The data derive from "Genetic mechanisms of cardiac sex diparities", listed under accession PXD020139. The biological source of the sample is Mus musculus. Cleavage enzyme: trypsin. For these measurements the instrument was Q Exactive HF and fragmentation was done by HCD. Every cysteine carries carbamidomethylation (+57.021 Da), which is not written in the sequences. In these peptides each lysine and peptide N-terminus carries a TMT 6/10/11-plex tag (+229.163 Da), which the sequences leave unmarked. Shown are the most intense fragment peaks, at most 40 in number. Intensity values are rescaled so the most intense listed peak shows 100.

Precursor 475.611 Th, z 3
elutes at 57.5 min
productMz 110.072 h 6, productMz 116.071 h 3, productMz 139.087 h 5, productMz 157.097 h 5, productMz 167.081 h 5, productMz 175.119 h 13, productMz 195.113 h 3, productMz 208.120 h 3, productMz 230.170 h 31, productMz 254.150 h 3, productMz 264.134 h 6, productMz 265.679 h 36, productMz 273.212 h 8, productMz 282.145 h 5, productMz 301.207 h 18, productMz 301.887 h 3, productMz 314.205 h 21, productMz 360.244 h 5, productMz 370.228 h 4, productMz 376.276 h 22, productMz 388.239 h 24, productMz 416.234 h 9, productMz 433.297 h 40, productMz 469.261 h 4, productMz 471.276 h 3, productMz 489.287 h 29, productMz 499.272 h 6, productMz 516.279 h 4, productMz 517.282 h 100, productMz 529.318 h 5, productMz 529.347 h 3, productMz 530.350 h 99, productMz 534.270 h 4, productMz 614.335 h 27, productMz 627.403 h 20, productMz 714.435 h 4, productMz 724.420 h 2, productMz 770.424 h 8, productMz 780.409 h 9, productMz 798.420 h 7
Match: ASEPPSPPGK, probability 0.99
PTMs: only the fixed ones; Theoretical neutral mass: 1423.8077 Da; Cleavages seen: 9 of 9; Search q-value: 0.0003; Species: Mus musculus; Neutral mass: 1423.811 Da; Residues the ladder does not order: none
Peak labels: 376.276 y1, 433.297 y2, 530.350 y3, 265.679 y3^2+, 627.403 y4, 314.205 y4^2+, 714.435 y5, 301.207 b1, 388.239 b2, 517.282 b3, 614.335 b4, 798.420 b6, 370.228 b2-H2O, 499.272 b3-H2O, 780.409 b6-H2O, 273.212 a1, 360.244 a2, 489.287 a3, 770.424 a6, 195.113 int. PP, 264.134 int. PPS-H2O, 282.145 int. PPS, 230.170 whole tag